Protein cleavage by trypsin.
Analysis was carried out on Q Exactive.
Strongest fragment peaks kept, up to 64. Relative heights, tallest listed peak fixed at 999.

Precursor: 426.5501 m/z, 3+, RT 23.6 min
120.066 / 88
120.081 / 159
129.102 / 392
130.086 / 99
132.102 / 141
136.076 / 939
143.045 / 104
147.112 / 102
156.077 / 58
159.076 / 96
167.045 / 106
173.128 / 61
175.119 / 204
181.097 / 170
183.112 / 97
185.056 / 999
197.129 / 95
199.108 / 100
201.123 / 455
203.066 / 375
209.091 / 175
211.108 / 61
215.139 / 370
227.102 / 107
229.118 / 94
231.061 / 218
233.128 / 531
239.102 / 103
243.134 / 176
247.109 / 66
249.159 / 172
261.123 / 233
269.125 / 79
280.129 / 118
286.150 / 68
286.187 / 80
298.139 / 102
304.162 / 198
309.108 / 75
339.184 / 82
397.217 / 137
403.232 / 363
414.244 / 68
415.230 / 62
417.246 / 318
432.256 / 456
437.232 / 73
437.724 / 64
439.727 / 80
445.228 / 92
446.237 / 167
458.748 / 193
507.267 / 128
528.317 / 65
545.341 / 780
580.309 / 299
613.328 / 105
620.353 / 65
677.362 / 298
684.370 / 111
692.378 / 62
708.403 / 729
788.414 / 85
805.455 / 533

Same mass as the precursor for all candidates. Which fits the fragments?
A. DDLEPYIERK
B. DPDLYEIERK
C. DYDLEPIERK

A; DDLEPYIERK. The b and y ion matches total 7 for A, 3 for B and 3 for C.

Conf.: near certain
Peaks accounted for: 136.08 imm. Y, 545.34 y4, 708.40 y5, 805.46 y6, 432.26 y3, 129.10 y1-H2O, 203.07 a2, 403.23 y6++, 231.06 b2, 458.75 y7-H2O++, 147.11 y1, 130.09 y1-NH3, 286.19 y2-NH3, 414.24 y3-H2O, 528.32 y4-NH3, 415.23 y3-NH3